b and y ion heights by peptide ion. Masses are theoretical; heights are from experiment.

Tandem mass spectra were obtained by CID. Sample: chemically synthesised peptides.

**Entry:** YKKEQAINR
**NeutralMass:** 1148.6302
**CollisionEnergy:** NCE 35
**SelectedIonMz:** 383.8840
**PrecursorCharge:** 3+
#Ion m/z;Int.;label
175.119;27;y1
201.627;13;y3 2+
275.155;40;b4 2+
289.162;189;y2
292.166;135;b2
301.174;13;y5 2+
339.184;27;b5 2+
365.696;419;y6 2+
374.703;162;b6 2+
402.246;364;y3
420.261;67;b3
429.743;999;y7 2+
431.245;108;b7 2+
473.283;405;y4
488.267;27;b8 2+
493.791;567;y8 2+
549.303;27;b4
601.342;54;y5
730.384;54;y6

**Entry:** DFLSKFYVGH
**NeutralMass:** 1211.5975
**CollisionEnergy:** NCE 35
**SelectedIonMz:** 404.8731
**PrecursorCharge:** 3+
#Ion m/z;Int.;label
156.077;10;y1
263.103;130;b2
312.167;40;y3
369.695;10;b6 2+
376.187;50;b3
419.216;170;y7 2+
475.230;20;y4
475.758;999;y8 2+
622.298;10;y5

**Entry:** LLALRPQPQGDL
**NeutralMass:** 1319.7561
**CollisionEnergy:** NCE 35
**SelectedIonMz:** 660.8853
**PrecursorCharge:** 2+
#Ion m/z;Int.;label
227.175;70;b2
247.129;20;y2
298.213;70;b3
304.150;20;y3
411.297;50;b4
432.209;30;y4
509.314;170;b9 2+
512.283;60;y9 2+
529.262;899;y5
537.825;130;b10 2+
547.801;120;y10 2+
567.398;619;b5
595.338;859;b11 2+
604.343;100;y11 2+
754.373;599;y7
792.509;999;b7
889.562;30;b8
910.474;220;y8
1017.620;110;b9
1023.558;80;y9
1074.642;30;b10
1094.595;220;y10
1189.669;20;b11

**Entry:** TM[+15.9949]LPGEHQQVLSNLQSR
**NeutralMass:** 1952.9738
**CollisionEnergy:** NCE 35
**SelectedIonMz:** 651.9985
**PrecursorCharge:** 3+
#Ion m/z;Int.;label
249.090;100;b2
362.174;110;b3
390.210;20;y3
503.294;20;y4
519.737;30;b9 2+
569.271;120;b10 2+
586.823;10;y10 2+
617.337;50;y5
625.814;80;b11 2+
669.330;10;b12 2+
704.369;110;y6
726.351;10;b13 2+
748.384;30;y13 2+
782.350;30;b7
796.911;999;y14 2+
817.453;110;y7
853.453;739;y15 2+
890.438;10;b16 2+
916.521;30;y8
1044.580;10;y9